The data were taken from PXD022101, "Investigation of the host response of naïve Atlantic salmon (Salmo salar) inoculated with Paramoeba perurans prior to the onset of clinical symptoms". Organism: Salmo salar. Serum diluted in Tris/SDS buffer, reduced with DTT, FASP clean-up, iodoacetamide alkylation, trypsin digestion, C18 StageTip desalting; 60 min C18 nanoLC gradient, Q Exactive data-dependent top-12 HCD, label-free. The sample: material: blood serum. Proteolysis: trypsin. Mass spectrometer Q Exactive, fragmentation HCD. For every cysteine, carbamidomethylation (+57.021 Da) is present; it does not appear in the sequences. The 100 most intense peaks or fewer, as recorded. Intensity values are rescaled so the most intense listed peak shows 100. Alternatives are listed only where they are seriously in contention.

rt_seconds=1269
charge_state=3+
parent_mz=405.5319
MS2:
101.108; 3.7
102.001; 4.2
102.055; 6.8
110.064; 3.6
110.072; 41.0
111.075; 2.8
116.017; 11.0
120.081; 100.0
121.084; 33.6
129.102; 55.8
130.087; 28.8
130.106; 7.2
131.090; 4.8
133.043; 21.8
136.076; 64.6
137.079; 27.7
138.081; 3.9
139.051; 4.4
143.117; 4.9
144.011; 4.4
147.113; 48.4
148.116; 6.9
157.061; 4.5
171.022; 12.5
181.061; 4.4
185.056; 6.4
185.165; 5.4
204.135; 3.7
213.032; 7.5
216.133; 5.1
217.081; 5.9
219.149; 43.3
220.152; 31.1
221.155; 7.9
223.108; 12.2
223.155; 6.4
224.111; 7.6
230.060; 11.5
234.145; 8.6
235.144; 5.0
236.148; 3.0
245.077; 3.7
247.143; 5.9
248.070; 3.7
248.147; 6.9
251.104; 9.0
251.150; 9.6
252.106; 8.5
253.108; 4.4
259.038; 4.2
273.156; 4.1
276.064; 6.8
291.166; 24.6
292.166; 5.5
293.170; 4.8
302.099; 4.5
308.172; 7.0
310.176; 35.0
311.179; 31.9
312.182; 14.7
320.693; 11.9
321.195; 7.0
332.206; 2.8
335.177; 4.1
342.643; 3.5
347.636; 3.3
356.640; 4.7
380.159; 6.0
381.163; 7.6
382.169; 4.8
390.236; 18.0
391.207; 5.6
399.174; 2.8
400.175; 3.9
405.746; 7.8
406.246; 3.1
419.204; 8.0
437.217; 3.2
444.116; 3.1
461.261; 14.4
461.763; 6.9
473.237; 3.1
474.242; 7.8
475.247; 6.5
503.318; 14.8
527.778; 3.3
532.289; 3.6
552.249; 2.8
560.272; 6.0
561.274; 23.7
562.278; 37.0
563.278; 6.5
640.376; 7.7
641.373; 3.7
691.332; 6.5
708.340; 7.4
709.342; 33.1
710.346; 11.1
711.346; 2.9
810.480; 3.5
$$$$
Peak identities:
129.102  y1-H2O
147.113  y1
110.072  immonium H
130.087  y1-NH3
291.166  y3
133.043  a1
390.236  y4
503.318  y5
461.261  y9-H2O^2+
320.693  y6^2+
234.145  y2
640.376  y6
130.106  y1-H2O 13C
308.172  GLH internal
321.195  y6^2+ 13C
461.763  y9-H2O^2+ 13C
148.116  y1 13C
276.064  b2
102.055  immonium E
292.166  y3 13C
216.133  y2-H2O
131.090  y1-NH3 13C
356.640  b6^2+
302.099  DEG internal
273.156  y3-H2O
248.070  a2
101.108  immonium K
641.373  y6 13C
810.480  y8
527.778  y10^2+
347.636  b6-H2O^2+
437.217  EGLH internal
444.116  b4-H2O
111.075  immonium H 13C
Suggested sequence: CDEGLHLVGSK
Assignment confidence: 0.99
Lower-ranked matches: none close
Modifications: only the fixed ones; Elemental formula: C50H83N15O18S; Monoisotopic mass: 1213.5761 Da; Precursor error: -1.9 ppm; Matched intensity: 34%; Backbone bonds with an ion: 9 of 10; Source protein: C3/C5 convertase (LOC106602980, A0A1S3RH23); Position in protein: 186-196; Organism: Salmo salar; Neutral mass: 1213.574 Da; Residues the ladder does not order: G4-L5